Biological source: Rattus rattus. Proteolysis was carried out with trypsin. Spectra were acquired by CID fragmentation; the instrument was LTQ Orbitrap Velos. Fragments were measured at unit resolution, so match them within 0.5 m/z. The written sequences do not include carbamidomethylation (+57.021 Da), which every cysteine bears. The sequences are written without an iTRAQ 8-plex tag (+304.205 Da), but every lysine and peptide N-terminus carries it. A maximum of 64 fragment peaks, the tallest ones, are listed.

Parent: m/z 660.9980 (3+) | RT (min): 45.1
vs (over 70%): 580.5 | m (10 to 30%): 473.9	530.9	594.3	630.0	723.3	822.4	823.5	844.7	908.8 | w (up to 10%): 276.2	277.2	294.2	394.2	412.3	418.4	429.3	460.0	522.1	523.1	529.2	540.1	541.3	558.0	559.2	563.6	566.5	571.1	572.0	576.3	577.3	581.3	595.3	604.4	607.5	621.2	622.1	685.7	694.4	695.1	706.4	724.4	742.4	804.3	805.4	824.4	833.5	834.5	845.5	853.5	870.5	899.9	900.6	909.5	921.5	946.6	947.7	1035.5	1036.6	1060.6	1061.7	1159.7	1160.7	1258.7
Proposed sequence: LGEDNINVVEGNEQF (0.99)
Mods: only the fixed ones
Molecular formula: C78[13C]7H133N22[15N]O31
Calculated monoisotopic mass: 1979.9743 Da
Matched intensity: 80%
Protein match: Serine protease 1 (PRSS1, P00760)
Observed mass: 1979.972 Da
Specificity: one end was not made by the enzyme
Residues the ladder does not order: G2-E3, D4-N5, G11-E13
Peak annotations:
294.2: y(2)+
418.4: b(1)+
473.9: b(6)++
530.9: b(7)++
580.5: b(8)++
594.3: y(5)+
595.3: y(5)+ isotope
604.4: b(3)+
630.0: b(9)++
694.4: b(10)++
706.4: y(6)-NH3+
723.3: y(6)+
724.4: y(6)+ isotope
822.4: y(7)+
823.5: y(7)+ isotope
833.5: b(5)+
834.5: b(5)+ isotope
844.7: b(13)++
908.8: b(14)++
921.5: y(8)+
946.6: b(6)+
947.7: b(6)+ isotope
1035.5: y(9)+
1036.6: y(9)+ isotope
1060.6: b(7)+
1061.7: b(7)+ isotope
1159.7: b(8)+
1160.7: b(8)+ isotope
1258.7: b(9)+